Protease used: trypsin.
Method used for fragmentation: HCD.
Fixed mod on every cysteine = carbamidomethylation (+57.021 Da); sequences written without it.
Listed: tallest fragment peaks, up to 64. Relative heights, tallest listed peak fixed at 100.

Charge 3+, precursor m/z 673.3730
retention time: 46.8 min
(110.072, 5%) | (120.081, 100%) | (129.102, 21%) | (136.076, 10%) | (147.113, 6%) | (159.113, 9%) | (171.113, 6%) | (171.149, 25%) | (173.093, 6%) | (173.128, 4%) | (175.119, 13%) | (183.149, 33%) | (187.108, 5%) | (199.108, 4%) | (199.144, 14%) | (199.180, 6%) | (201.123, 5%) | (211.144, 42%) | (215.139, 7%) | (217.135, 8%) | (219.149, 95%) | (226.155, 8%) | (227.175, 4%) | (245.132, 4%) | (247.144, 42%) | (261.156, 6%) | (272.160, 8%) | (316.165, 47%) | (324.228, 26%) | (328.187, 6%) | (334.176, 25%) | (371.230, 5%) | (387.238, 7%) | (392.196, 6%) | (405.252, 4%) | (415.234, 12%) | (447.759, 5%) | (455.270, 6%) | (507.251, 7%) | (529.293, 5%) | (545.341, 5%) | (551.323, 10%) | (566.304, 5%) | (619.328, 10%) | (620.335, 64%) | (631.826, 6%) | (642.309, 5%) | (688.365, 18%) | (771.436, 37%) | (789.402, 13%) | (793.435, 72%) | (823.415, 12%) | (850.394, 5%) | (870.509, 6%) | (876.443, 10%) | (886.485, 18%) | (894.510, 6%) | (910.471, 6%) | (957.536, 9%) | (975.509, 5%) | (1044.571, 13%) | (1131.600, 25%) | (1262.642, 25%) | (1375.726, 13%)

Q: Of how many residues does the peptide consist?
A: The peptide is 18 residues long.

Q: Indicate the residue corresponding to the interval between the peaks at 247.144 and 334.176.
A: The gap comes to 87.032. The residue that fits is serine (S), residue mass 87.032.

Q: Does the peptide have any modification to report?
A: No, none.

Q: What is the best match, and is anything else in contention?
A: FVSVPIIMSSSVPEKIER, 0.99

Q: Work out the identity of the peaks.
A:
120.081 → immonium F
219.149 → a2+
793.435 → y14++
316.165 → b3-H2O+
211.144 → internal-PI
247.144 → b2+
771.436 → y6+
183.149 → internal-PI-CO
324.228 → internal-PII
1262.642 → y11+
1131.600 → y10+
334.176 → b3+
886.485 → y16++
688.365 → y12++
175.119 → y1+
1375.726 → y12+
1044.571 → y9+
415.234 → b4-H2O+
159.113 → internal-VS-CO
957.536 → y8+
217.135 → internal-IM-CO
631.826 → y11++
199.180 → internal-II-CO
455.270 → internal-PIIM
870.509 → y7+
371.230 → internal-EKI
187.108 → internal-VS
545.341 → y4+
566.304 → y10++
227.175 → internal-II
245.132 → internal-IM